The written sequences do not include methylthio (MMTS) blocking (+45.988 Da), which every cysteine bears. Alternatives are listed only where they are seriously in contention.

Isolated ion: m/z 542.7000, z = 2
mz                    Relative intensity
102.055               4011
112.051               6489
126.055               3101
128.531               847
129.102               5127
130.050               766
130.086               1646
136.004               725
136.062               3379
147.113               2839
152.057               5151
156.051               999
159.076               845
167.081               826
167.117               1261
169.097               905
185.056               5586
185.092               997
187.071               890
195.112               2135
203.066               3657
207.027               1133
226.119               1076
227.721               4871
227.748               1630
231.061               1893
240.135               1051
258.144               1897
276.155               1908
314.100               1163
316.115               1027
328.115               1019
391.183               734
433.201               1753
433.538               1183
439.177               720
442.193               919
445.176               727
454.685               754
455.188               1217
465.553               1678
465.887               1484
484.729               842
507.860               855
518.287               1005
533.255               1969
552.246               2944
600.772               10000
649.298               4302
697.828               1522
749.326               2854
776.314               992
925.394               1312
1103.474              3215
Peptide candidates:
1. CGESEAADEK, 90%
Mods: only the fixed ones
Matched intensity: 21%
Bonds covered: 6 of 9
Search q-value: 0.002
Species: Homo sapiens
Fragment annotation:
- 147.113: y1
- 276.155: y2
- 391.183: y3
- 533.255: y5
- 749.326: y7
- 207.027: b2
- 129.102: y1-H2O
- 130.086: y1-NH3
- 258.144: y2-H2O
- 102.055: E immonium

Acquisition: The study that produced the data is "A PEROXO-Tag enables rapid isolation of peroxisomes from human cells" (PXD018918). The sample was prepared from Homo sapiens. Sample conditions: strain: HEK293T; material: whole-cell lysate; extract: none (whole-cell digest); pool: Control-PEROXO and HA-PEROXO cells combined, high pH fractionated. Proteolysis was carried out with trypsin. Instrument = Q Exactive HF-X.